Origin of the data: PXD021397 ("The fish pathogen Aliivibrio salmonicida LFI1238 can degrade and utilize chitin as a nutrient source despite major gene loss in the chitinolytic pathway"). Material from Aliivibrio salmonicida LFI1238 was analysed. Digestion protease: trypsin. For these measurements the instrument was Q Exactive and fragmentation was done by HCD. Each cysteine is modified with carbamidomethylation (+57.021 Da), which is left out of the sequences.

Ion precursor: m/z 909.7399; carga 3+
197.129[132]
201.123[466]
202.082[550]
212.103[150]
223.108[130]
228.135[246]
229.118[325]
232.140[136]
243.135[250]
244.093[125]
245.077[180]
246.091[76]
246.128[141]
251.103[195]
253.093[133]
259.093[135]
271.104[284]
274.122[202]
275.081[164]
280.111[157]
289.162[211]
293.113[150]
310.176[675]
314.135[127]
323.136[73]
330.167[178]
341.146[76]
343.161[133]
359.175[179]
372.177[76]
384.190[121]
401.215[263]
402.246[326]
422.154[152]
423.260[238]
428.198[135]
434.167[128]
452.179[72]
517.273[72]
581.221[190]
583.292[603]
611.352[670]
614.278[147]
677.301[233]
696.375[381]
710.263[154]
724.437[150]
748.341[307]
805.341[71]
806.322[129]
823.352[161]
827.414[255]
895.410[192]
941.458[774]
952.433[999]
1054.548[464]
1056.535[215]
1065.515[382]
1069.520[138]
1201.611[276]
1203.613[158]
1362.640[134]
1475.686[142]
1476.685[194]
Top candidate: NSSYEELEQTANCFLNMLCIYK
How sure: 0.99
Modified residues: only the fixed ones; Calculated monoisotopic mass: 2726.2026 Da; Error: -1.7 ppm; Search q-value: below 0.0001; Protein: HTH-type luminescence regulator LitR (litR, B6ELF1); Position in protein: 180-201; Organism: Aliivibrio salmonicida; Residues whose order the peaks leave open: N1-S2, S3-Y4, E8-A11, N12-C13, Y21-K22
Matched peaks:
941.46,y7
310.18,y2
583.29,y4
202.08,b2
1054.55,y8
696.38,y5
271.10,b3-H2O
1201.61,y9
827.41,y6
423.26,y3
1476.69,y11 isotope
581.22,b5
359.18,internal LNM
823.35,b7
710.26,b6
422.15,internal YEE
1475.69,y11
806.32,b7-NH3
434.17,b4-H2O
372.18,internal EEL
452.18,b4
805.34,b7-H2O